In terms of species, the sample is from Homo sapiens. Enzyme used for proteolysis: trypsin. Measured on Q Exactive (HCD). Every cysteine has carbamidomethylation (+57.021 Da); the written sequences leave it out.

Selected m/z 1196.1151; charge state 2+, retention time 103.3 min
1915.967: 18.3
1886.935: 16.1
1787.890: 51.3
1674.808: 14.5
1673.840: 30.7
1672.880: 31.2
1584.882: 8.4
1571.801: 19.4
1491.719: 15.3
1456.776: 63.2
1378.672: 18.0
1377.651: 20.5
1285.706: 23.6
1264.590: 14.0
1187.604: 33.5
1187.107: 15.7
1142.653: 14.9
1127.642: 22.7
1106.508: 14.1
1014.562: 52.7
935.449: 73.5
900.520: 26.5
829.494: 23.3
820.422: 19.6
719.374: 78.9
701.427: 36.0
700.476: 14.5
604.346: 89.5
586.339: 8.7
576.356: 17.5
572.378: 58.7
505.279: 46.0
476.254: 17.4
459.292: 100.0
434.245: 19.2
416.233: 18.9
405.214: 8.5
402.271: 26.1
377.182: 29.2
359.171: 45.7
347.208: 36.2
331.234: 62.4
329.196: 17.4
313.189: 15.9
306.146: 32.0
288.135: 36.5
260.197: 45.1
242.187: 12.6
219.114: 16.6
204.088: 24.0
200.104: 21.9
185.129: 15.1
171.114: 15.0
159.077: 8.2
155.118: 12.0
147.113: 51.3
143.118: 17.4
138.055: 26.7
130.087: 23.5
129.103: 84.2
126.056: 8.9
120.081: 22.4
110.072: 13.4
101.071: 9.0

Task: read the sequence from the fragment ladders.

From precursor m/z 1196.1151 and charge 2+, the neutral mass comes to 2390.216 Da.

y ions read from the C-terminal end; the starting point is water plus a proton (19.018):
y1 147.113: +128.095 = K
y2 260.197: +113.084 = L/I
y3 331.234: +71.037 = A
y4 402.271: +71.037 = A
y5 459.292: +57.021 = G
y6 572.378: +113.086 = L/I
y7 701.427: +129.049 = E
y8 829.494: +128.067 = Q
y9 900.520: +71.026 = A
y10 1014.562: +114.042 = N
y11 1127.642: +113.080 = L/I
y13 1285.706: +158.064 = possibly A + S, or G + T
y15 1456.776: +171.070 = possibly G + N
y16 1571.801: +115.025 = D
y18 1787.890: +216.089 = possibly D + T, or E + S
What remains between the final y ion and the whole peptide (MH+)? 603.33 = an unassigned stretch

b series, reading in from the N-terminus, initial value a proton (1.007):
b? 347.208: +346.201 = an unassigned stretch
b? 434.245: +87.037 = S
b? 505.279: +71.034 = A
b? 604.346: +99.067 = V
b? 719.374: +115.028 = D
b? 820.422: +101.048 = T
b? 935.449: +115.027 = D
b? 1106.508: +171.059 = possibly G + N
b? 1264.590: +158.082 = possibly A + S, or G + T
b? 1491.719: +227.129 = possibly A + R, or L/I + N, or Q + V

So far the sequence reads <gap 346.201>SAVDTD<gap 171.059><gap 158.082>LNAQELGAALK, with masses in place of the unread parts. L is written for L/I.

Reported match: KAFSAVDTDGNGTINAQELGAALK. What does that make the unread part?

KAF weighs 346.200, for the gap of 346.201.
GN weighs 171.064, for the gap of 171.059.
GT weighs 158.069, for the gap of 158.082.
The peptide's calculated mass is 2390.208 Da.

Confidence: near certain
Peak labels: 459.292 [y5] | 604.346 [b6] | 129.103 [y1-18] | 719.374 [b7] | 935.449 [b9] | 1456.776 [y15] | 331.234 [y3] | 572.378 [y6] | 1014.562 [y10] | 147.113 [y1] | 1787.890 [y18] | 505.279 [b5] | 260.197 [y2] | 288.135 [internal AFS-18] | 347.208 [b3] | 701.427 [y7] | 1187.604 [parent-17^2] | 306.146 [internal AFS] | 1672.880 [y17] | 377.182 [internal AFSA] | 900.520 [y9] | 402.271 [y4] | 1285.706 [y13] | 130.087 [y1-17] | 829.494 [y8] | 1127.642 [y11] | 120.081 [F immonium] | 200.104 [internal AQ] | 1377.651 [b14] | 820.422 [b8] | 1571.801 [y16] | 434.245 [b4] | 416.233 [b4-18] | 143.118 [internal AV-28] | 329.196 [b3-18] | 219.114 [internal AF] | 1886.935 [y19] | 313.189 [internal LGAA] | 1187.107 [parent-18^2] | 1491.719 [b15] | 185.129 [internal AL] | 171.114 [internal AV] | 1106.508 [b11] | 1264.590 [b13] | 242.187 [y2-18] | 101.071 [Q immonium] | 586.339 [b6-18] | 405.214 [internal FSAV] | 159.077 [internal SA]